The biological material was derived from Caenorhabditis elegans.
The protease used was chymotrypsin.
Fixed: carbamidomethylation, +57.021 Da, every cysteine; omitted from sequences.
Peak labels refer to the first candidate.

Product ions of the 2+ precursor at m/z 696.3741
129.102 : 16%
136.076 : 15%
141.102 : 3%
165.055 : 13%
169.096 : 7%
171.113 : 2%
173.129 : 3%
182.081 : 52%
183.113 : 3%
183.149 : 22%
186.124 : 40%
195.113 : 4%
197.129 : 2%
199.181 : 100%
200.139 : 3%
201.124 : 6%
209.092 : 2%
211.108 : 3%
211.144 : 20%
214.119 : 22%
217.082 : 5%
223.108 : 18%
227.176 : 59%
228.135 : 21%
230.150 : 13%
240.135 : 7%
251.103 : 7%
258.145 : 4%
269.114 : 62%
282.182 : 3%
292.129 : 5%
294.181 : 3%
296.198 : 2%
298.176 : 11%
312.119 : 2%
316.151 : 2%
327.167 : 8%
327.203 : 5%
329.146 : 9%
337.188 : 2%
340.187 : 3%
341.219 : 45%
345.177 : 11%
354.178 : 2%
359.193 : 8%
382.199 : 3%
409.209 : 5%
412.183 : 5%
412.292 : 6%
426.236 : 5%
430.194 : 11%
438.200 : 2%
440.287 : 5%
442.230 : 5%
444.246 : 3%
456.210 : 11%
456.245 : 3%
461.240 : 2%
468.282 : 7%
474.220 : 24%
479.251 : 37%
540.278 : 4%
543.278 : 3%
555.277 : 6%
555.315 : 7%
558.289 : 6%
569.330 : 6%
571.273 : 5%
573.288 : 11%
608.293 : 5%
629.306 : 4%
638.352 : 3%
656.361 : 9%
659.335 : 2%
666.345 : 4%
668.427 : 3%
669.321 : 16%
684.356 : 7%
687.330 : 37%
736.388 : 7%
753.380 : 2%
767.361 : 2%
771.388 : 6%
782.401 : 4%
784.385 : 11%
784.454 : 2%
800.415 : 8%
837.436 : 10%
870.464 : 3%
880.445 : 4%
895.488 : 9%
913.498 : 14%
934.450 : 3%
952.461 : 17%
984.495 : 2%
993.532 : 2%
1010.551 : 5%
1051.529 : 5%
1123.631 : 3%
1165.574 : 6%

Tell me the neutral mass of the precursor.
Neutral mass = 2 × (m/z − 1.00728) = 1390.734 Da.

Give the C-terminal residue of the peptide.
Tyrosine (Y).

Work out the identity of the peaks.
182.081  y1
269.114  y2
382.199  y3
479.251  y4
608.293  y5
736.388  y6
837.436  y7
952.461  y8
1051.529  y9
1165.574  y10
227.176  b2
341.219  b3
440.287  b4
555.315  b5
656.361  b6
784.454  b7
913.498  b8
1010.551  b9
1123.631  b10
251.103  y2-H2O
461.240  y4-H2O
934.450  y8-H2O
638.352  b6-H2O
895.488  b8-H2O
993.532  b9-NH3
199.181  a2
412.292  a4
173.129  internal IS-CO
183.113  internal IS-H2O
183.149  internal PI-CO
186.124  internal NV-CO
200.139  internal LN-CO
201.124  internal IS
211.144  internal PI
214.119  internal NV
217.082  internal DT
228.135  internal LN
230.150  internal TK
240.135  internal KE-H2O
258.145  internal KE
298.176  internal PIS
316.151  internal VDT
327.167  internal DTK-H2O
327.203  internal LNV
329.146  internal NVD
340.187  internal EPI
345.177  internal DTK
359.193  internal TKE
430.194  internal NVDT
442.230  internal LNVD
444.246  internal VDTK
456.245  internal TKEP
468.282  internal KEPI
474.220  internal DTKE
136.076  imm. Y

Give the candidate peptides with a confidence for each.
- ILNVDTKEPISY (confidence 99%)

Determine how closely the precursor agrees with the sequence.
-0.5 ppm, based on a calculated m/z of 696.3745.